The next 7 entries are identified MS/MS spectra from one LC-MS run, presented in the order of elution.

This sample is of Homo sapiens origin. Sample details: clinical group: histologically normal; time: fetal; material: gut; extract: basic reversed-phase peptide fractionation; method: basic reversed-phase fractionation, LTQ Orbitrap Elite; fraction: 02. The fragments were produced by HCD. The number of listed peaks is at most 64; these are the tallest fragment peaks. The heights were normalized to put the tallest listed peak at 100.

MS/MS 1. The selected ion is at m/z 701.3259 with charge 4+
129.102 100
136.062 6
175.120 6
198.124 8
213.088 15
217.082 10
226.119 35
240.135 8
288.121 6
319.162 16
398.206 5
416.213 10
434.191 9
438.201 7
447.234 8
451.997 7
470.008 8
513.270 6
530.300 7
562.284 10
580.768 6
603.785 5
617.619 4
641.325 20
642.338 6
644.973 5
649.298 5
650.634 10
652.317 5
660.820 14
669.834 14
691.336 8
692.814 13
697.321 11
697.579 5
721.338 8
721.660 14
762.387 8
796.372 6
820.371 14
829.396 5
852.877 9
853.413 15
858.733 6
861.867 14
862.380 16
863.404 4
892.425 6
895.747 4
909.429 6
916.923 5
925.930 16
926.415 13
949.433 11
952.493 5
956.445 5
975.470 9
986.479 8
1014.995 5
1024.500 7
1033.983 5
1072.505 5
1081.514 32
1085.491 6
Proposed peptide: KTDAPQPDVKEEEEEKEEEKDKGD, very high
Chemical formula: C115H184N30O51 | Calculated monoisotopic mass: 2801.2727 Da | Error: +0.6 ppm | Organism: Homo sapiens | Observed mass: 2801.274 Da
Explained peaks: 288.12 (int(TDA)), 319.16 (y3), 398.21 (b4-H2O), 416.21 (b4), 434.19 (y4), 438.20 (int(PQPD)), 513.27 (b5), 562.28 (y5), 603.79 (y10(2+)), 617.62 (y15(3+)), 641.33 (b6), 650.63 (y16(3+)), 660.82 (b12-H2O(2+)), 669.83 (b12(2+)), 691.34 (y6), 721.34 (y18(3+)), 796.37 (y20(3+)), 820.37 (y7), 852.88 (y14-H2O(2+)), 853.41 (b8), 861.87 (y14(2+)), 863.40 (b15(2+)), 916.92 (y15-H2O(2+)), 925.93 (y15(2+)), 949.43 (y8), 952.49 (b9), 975.47 (y16(2+)), 1072.51 (y18-H2O(2+))

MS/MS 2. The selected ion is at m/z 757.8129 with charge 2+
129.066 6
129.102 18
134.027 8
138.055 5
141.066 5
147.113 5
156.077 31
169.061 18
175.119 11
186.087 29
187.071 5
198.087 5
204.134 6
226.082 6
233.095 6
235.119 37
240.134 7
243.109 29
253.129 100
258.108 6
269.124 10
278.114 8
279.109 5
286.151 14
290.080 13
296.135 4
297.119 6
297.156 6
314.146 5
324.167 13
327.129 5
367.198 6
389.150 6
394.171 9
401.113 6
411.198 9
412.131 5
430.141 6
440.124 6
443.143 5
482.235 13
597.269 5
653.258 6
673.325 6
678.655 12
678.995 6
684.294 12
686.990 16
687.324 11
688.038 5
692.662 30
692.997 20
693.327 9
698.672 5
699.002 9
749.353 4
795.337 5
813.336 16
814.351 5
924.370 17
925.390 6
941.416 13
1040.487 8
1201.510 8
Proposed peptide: GQGAC[+57.0215]VQ[+0.9840]ESDASAPH, very high
Chemical formula: C59H91N19O26S | Calculated monoisotopic mass: 1513.6103 Da | Error: +0.6 ppm | Organism: Homo sapiens | Observed mass: 1513.611 Da
Explained peaks: 129.07 (int(GA)), 156.08 (y1), 169.06 (b2-NH3), 186.09 (b2), 187.07 (int(DA)), 226.08 (b3-NH3), 235.12 (y2-H2O), 243.11 (b3), 253.13 (y2), 286.15 (a4), 296.14 (b4-H2O), 297.12 (b4-NH3), 314.15 (b4), 324.17 (y3), 389.15 (int(C[+57.0215]VQ[+0.9840])), 411.20 (y4), 482.24 (y5), 597.27 (y6), 684.29 (y7), 813.34 (y8), 924.37 (y9-H2O)

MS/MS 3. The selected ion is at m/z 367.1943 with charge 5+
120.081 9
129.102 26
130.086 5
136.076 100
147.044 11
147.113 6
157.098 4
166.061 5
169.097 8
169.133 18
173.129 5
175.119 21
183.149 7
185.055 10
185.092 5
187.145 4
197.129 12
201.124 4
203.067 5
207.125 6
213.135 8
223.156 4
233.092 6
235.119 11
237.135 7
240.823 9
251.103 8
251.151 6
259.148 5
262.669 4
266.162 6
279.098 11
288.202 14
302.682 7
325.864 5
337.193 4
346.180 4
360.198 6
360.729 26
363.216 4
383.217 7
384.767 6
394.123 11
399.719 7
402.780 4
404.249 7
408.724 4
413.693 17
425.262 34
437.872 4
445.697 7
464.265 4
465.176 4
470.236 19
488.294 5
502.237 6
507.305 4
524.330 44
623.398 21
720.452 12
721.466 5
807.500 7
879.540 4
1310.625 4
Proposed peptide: YDDPHKTPASPVVHIR, very high
Chemical formula: C82H126N24O24 | Calculated monoisotopic mass: 1830.9377 Da | Error: -1.4 ppm | Organism: Homo sapiens | Observed mass: 1830.935 Da
Explained peaks: 136.08 (Imm-Y), 157.10 (int(SP-CO)), 169.10 (int(PA)), 169.13 (int(PV-CO)), 175.12 (y1), 185.09 (int(SP)), 197.13 (int(PV)), 207.13 (int(PH-CO)), 213.14 (y3(2+)), 223.16 (int(HI-CO)), 235.12 (int(PH)), 237.14 (int(VH)), 240.82 (y6(3+)), 251.10 (a2), 251.15 (int(HI)), 262.67 (y4(2+)), 266.16 (int(HK)), 279.10 (b2), 288.20 (y2), 325.86 (y9(3+)), 360.73 (y6(2+)), 363.22 (int(PHK)), 394.12 (b3), 404.25 (y7(2+)), 425.26 (y3), 464.27 (int(PHKT)), 465.18 (int(DDPH)), 488.29 (y9(2+)), 507.31 (y4-NH3), 524.33 (y4), 623.40 (y5), 720.45 (y6)

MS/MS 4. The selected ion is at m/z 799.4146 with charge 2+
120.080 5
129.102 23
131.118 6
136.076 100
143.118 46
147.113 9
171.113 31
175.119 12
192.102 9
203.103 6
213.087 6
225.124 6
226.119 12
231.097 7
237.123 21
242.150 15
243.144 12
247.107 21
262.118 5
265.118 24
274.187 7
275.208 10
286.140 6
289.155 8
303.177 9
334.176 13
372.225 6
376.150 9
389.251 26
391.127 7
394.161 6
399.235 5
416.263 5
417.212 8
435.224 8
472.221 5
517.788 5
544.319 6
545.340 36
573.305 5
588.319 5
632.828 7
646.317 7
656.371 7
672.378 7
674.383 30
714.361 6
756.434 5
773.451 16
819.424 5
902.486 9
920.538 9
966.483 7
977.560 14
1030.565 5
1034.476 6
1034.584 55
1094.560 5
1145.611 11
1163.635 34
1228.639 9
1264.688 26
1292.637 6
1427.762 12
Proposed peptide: AVYTEGGFVEGVNKK, very high
Chemical formula: C72H112N18O23 | Calculated monoisotopic mass: 1596.8148 Da | Error: -0.1 ppm | Organism: Homo sapiens | Observed mass: 1596.815 Da
Explained peaks: 120.08 (Imm-F), 129.10 (y1-H2O), 136.08 (Imm-Y), 143.12 (a2), 147.11 (y1), 171.11 (b2), 203.10 (int(TE-CO)), 213.09 (int(TE-H2O)), 231.10 (int(TE)), 237.12 (int(YT-CO)), 243.14 (int(NK)), 247.11 (int(YT-H2O)), 262.12 (int(GGF)), 265.12 (int(YT)), 275.21 (y2), 286.14 (int(VEG)), 334.18 (b3), 372.23 (y3-NH3), 376.15 (int(YTE-H2O)), 389.25 (y3), 394.16 (int(YTE)), 399.24 (int(GVNK)), 417.21 (b4-H2O), 435.22 (b4), 517.79 (y10(2+)), 545.34 (y5), 573.31 (y11-H2O(2+)), 632.83 (y12(2+)), 656.37 (y6-H2O), 674.38 (y6), 714.36 (y13(2+)), 773.45 (y7)

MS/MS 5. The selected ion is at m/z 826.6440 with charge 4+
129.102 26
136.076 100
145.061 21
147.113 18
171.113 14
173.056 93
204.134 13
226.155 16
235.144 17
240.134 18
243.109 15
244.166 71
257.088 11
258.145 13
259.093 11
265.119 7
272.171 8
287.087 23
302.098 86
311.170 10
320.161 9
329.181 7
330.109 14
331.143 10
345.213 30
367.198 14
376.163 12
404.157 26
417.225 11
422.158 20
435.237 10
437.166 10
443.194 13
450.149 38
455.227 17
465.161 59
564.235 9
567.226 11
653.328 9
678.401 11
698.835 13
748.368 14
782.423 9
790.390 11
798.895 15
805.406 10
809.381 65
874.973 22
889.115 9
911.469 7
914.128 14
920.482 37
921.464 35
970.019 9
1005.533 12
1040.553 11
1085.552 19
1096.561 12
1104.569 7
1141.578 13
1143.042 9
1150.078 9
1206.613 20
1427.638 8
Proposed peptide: [+43.0058]-EEYVGLSANQC[+57.0215]AVPAKDRVDC[+57.0215]GYPHVTPK, high
Chemical formula: C141H219N41O47S2 | Calculated monoisotopic mass: 3302.5448 Da | Error: +0.6 ppm | Organism: Homo sapiens | Observed mass: 3302.547 Da
Explained peaks: 129.10 (y1-H2O), 136.08 (Imm-Y), 145.06 (a1), 147.11 (y1), 171.11 (int(GL)), 173.06 (b1), 226.16 (y2-H2O), 240.13 (int(GLS-H2O)), 243.11 (int(NQ)), 244.17 (y2), 258.15 (int(GLS)), 302.10 (b2), 320.16 (int(YVG)), 329.18 (int(GLSA)), 331.14 (int(C[+57.0215]AV)), 345.21 (y3), 435.24 (int(PHVT)), 437.17 (a3), 465.16 (b3), 564.24 (b4), 678.40 (y6), 911.47 (y16-H2O(2+)), 914.13 (y25(3+))

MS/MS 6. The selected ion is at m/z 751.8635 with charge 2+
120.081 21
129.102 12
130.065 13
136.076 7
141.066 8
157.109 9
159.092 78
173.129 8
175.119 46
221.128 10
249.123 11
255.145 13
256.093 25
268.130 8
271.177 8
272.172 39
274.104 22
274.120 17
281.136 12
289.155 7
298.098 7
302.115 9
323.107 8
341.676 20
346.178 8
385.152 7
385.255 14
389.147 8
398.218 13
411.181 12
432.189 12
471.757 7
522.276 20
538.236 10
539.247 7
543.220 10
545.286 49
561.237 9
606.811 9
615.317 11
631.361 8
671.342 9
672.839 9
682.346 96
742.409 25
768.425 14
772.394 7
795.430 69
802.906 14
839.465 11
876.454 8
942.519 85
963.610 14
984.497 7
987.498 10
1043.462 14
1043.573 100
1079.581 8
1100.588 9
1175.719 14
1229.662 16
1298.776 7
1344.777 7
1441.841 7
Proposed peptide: ASDWTFLHC[+57.0215]LPR, very high
Chemical formula: C68H99N19O18S | Calculated monoisotopic mass: 1501.7136 Da | Error: -0.8 ppm | Organism: Homo sapiens | Observed mass: 1501.712 Da
Explained peaks: 120.08 (Imm-F), 141.07 (b2-H2O), 157.11 (y1-H2O), 159.09 (Imm-W), 175.12 (y1), 221.13 (int(TF-CO)), 249.12 (int(TF)), 255.15 (y2-NH3), 256.09 (b3-H2O), 272.17 (y2), 274.10 (b3), 274.12 (int(C[+57.0215]L)), 298.10 (int(HC[+57.0215])), 302.12 (int(DW)), 385.26 (y3), 389.15 (int(SDW)), 398.22 (y6(2+)), 411.18 (int(LHC[+57.0215])), 471.76 (y7(2+)), 522.28 (y8(2+)), 543.22 (b5-H2O), 545.29 (y4), 561.24 (b5), 615.32 (y9(2+)), 682.35 (y5), 795.43 (y6)

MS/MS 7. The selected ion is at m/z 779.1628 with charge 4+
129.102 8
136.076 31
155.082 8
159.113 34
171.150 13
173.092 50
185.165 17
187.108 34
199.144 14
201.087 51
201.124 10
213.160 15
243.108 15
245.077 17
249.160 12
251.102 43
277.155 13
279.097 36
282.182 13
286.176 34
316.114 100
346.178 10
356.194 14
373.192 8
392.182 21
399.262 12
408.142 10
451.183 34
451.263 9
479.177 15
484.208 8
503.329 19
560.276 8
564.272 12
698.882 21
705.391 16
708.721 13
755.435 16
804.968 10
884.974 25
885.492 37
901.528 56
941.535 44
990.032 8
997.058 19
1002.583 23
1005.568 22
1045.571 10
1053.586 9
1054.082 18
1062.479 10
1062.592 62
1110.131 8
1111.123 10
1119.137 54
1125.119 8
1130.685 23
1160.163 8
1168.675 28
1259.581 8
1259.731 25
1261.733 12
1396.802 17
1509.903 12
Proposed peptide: AEDYLSVVLNQLC[+57.0215]VLHEKTPVSDRVTK, high
Chemical formula: C136H225N37O44S | Calculated monoisotopic mass: 3112.6227 Da | Error: -0.2 ppm | Organism: Homo sapiens | Observed mass: 3112.622 Da
Explained peaks: 129.10 (y1-H2O), 136.08 (Imm-Y), 173.09 (a2), 201.09 (b2), 286.18 (int(SVV)), 316.11 (b3), 356.19 (int(LNQ)), 373.19 (int(LC[+57.0215]V)), 392.18 (int(DYL)), 399.26 (int(LSVV)), 408.14 (int(EDY)), 451.18 (a4), 451.26 (y8(2+)), 479.18 (b4), 503.33 (y4), 698.88 (y12(2+)), 705.39 (y6), 708.72 (y18(3+)), 755.44 (y13(2+)), 804.97 (y14(2+)), 884.97 (y15(2+))